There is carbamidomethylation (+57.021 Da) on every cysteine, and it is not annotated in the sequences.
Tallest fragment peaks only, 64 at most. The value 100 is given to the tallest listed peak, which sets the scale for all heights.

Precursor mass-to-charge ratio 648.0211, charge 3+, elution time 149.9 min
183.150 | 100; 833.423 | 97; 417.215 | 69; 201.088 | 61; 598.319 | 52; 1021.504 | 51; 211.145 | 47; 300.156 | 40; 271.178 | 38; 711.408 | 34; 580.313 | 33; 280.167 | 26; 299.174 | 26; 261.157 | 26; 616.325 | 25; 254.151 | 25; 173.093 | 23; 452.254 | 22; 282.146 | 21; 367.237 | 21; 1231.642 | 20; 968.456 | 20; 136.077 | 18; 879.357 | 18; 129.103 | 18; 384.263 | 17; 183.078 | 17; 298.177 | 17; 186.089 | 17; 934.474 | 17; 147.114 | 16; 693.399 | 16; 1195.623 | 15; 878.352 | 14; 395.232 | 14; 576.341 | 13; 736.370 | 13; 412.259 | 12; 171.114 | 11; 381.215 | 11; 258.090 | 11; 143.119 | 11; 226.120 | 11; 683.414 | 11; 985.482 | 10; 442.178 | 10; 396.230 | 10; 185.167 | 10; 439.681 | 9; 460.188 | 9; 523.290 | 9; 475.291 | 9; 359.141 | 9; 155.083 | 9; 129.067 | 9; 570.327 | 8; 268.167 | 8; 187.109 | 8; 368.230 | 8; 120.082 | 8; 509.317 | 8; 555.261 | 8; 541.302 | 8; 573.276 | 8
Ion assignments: 147.114 [y1], 261.157 [y2], 475.291 [y4], 576.341 [y5], 736.370 [y6], 833.423 [y7], 417.215 [y7 2+], 934.474 [y8], 1021.504 [y9], 1231.642 [y11], 616.325 [y11 2+], 201.088 [b2], 300.156 [b3], 541.302 [b6], 598.319 [b7], 711.408 [b8], 129.103 [y1-H2O], 183.078 [b2-H2O], 282.146 [b3-H2O], 395.232 [b4-H2O], 452.254 [b5-H2O], 523.290 [b6-H2O], 580.313 [b7-H2O], 693.399 [b8-H2O], 173.093 [a2], 570.327 [a7], 683.414 [a8], 129.067 [GA internal], 143.119 [AV-CO internal], 171.114 [AV internal], 183.150 [LP-CO internal], 186.089 [GAG internal], 211.145 [LP internal], 258.090 [PC internal], 268.167 [GLP internal], 280.167 [PIS-H2O internal], 298.177 [PIS internal], 299.174 [LGAG internal], 359.141 [TPC internal], 460.188 [TPCT internal], 573.276 [PCTTI internal]
Top candidate: Q(deam)AVLGAGLPISTPCTTINK (99%)
Modifications: deamidation on Q1; Chemical formula: C84H144N22O28S; Monoisotopic mass: 1941.0241 Da; Precursor error: +8.9 ppm; Share of listed intensity explained: 77%; From protein: Acetyl-CoA acetyltransferase, mitochondrial (ACAT1, P24752); Protein's organism: Homo sapiens; Neutral mass: 1941.041 Da

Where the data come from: Sample organism: Homo sapiens. Experimental condition: method: Q Exactive, LC-MS/MS. The sample was digested using trypsin. Fragmented by HCD.